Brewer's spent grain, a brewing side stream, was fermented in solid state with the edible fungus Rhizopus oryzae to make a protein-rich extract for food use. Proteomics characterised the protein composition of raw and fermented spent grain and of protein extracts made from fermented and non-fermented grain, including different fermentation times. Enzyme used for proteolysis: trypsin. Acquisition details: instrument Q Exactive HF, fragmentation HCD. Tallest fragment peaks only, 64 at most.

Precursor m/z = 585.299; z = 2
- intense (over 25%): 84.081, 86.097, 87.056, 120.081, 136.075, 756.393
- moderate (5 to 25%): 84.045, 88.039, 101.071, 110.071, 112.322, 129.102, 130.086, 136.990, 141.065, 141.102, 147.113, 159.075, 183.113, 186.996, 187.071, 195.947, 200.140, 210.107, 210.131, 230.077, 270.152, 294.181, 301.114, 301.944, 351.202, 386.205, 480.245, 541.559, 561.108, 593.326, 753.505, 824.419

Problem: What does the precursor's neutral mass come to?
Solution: 1168.583 Da [(m/z − 1.00728) × 2].

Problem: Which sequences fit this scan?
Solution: {"ADNIYLEGFK": "99%"}

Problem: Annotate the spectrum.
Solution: 84.045: imm E-H2O, 84.081: imm K-NH3, 86.097: imm L/I, 87.056: imm N, 88.039: imm D, 120.081: imm F, 129.102: y1-H2O, 130.086: y1-NH3, 136.075: imm Y, 147.113: y1, 159.075: a2, 187.071: b2, 230.077: DN internal, 294.181: y2, 301.114: b3, 351.202: y3, 480.245: y4, 593.326: y5, 756.393: y6

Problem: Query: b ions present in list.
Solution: b2 and b3.

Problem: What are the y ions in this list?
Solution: y1, y2, y3, y4, y5 and y6.

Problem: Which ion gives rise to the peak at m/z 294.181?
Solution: That peak, m/z 294.181, is y2: the last 2 residues (FK), charge 1+.

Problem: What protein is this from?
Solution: Protein synthesis inhibitor I (RIP30, P22244, Hordeum vulgare), residues 83 to 92 (other genes whose proteins hold it: 2).